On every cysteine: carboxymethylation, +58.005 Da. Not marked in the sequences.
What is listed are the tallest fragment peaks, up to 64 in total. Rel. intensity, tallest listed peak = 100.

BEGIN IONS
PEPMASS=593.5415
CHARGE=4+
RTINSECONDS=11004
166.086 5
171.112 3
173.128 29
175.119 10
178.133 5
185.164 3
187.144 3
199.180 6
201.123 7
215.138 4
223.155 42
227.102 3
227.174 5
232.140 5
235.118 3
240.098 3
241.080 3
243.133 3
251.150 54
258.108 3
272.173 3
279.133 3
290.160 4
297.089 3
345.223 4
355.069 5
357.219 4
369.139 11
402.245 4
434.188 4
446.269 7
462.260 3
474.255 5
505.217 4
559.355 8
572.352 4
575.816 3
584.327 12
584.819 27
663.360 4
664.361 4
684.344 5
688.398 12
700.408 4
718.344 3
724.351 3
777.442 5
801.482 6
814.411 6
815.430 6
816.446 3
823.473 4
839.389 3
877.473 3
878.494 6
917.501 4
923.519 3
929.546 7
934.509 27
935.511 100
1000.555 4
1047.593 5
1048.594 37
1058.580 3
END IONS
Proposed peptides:
1. SLENYHFVDEHGKDQGINIR (prob. 0.90)
Molecular formula: C103H155N31O34; Calculated mass: 2370.1353 Da; Matched intensity: 13%; Cleavages seen: 8 of 19
Peak labels:
173.128	a2
175.119	y1
201.123	b2
402.245	y3
572.352	y5
700.408	y6
724.351	y18(3+)
814.411	y14(2+)
815.430	y7
1000.555	y9
Apparently also in the isolation window: QEQLELTLGR (2+), giving y2 232.140, b2 258.108, y3 345.223, y4 446.269, y5 559.355, y6 688.398, y7 801.482, y9 1058.580

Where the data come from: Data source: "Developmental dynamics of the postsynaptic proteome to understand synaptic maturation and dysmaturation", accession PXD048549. Organisms in this study: Callithrix jacchus and Mus musculus. Recorded for this sample: health: normal; time: adult; extract: postsynaptic density fraction. Digestion: trypsin. The mass spectrometer used was Q Exactive HF-X, with HCD as the fragmentation method.